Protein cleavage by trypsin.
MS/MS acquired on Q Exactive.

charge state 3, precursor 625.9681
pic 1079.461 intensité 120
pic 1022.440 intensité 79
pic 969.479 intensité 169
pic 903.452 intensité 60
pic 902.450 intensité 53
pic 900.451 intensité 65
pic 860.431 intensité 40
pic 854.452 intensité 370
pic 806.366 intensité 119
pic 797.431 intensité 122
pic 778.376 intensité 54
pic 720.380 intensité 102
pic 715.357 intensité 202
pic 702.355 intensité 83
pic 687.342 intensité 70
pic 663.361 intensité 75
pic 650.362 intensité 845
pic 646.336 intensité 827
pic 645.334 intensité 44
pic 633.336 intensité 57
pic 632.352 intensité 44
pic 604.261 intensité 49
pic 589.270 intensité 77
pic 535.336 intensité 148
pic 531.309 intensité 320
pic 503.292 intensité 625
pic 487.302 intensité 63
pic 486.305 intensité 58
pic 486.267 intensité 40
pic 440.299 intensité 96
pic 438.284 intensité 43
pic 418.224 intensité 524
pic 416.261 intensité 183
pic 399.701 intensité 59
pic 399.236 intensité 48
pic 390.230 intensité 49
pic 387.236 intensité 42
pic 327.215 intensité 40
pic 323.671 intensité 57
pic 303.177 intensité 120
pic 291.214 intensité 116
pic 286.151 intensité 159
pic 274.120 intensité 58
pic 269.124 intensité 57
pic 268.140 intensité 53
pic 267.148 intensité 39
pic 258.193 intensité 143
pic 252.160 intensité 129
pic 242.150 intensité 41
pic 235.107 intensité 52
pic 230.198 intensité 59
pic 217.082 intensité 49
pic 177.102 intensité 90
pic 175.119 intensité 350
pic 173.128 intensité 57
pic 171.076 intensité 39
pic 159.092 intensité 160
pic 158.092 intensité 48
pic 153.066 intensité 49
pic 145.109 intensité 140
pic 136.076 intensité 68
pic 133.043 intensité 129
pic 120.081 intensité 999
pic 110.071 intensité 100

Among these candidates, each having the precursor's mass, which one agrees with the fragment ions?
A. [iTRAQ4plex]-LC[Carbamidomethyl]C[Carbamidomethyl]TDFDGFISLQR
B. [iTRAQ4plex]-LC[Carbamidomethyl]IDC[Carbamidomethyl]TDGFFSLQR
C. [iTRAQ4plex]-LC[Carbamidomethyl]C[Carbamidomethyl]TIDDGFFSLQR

(B)
The matched b and y ions number 6 for A, 15 for B and 12 for C.

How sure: very high
Matched peaks: 120.081 imm. F, 650.362 y5, 646.336 b4, 503.292 y4, 418.224 b2, 854.452 y7, 175.119 y1, 531.309 b3, 416.261 y3, 969.479 y8, 286.151 y2-NH3, 258.193 b1, 145.109 whole tag, 133.043 imm. C(cam), 797.431 y6, 303.177 y2, 1079.461 b8, 806.366 b5, 1022.440 b7, 230.198 a1, 274.120 internal C[Carbamidomethyl]I, 633.336 y5-NH3, 778.376 a5, 235.107 internal FS, 390.230 a2, 217.082 internal TD, 158.092 y1-NH3, 399.236 y3-NH3, 632.352 y5-H2O, 242.150 internal LQ, 486.267 y4-NH3